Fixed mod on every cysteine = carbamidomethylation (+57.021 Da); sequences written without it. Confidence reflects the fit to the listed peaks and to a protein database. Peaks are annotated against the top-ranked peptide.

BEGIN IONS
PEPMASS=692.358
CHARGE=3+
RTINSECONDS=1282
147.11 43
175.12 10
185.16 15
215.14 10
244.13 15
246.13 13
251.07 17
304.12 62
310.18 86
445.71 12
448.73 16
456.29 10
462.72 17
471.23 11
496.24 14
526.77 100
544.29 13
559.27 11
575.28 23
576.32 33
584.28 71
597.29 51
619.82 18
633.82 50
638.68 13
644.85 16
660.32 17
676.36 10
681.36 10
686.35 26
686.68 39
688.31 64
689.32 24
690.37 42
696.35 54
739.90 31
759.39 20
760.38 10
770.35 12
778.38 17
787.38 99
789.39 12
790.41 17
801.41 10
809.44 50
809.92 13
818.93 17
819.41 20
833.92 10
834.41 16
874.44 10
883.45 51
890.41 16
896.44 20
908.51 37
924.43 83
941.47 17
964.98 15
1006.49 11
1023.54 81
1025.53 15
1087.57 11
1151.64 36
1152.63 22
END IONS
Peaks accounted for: 147.11 y1 +K, 310.18 y2 +Y, 496.24 y4 +GE, 597.29 y5 +T, 696.35 y6 +V, 809.44 y7 +L, 908.51 y8 +V, 1023.54 y9 +D, 1151.64 y10 +K, 576.32 y10^2, 644.85 y11^2 +H, 559.27 b4, 688.31 b5 +E, 787.38 b6 +V, 924.43 b7 +H, 462.72 b7^2, 526.77 b8^2 +K, 584.28 b9^2 +D, 633.82 b10^2 +V, 690.37 b11^2 +L, 739.90 b12^2 +V, 790.41 b13^2 +T, 818.93 b14^2 +G, 883.45 b15^2 +E, 964.98 b16^2 +Y, 1006.49 y9-NH3, 770.35 b6-NH3, 575.28 b9-H2O^2, 681.36 b11-H2O^2, 809.92 b14-H2O^2, 874.44 b15-H2O^2, 246.13 a2, 660.32 a5, 759.39 a6, 896.44 a7, 686.35 p-H2O^3, 686.68 p-NH3^3, 244.13 int. KD, 456.29 int. KDVL
Peptide candidates:
* CLREEVHKDVLVTGEYK [0.99]
Mods: only the fixed ones; Elemental formula: C90H147N25O29S; Cleavages seen: 13 of 16; Observed mass: 2074.052 Da

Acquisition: Species: Pocillopora acuta. Experimental condition: material: whole larvae (pool of 10); time: planula larva. The digest was prepared with trypsin. How were the spectra acquired? On Q Exactive HF, using HCD.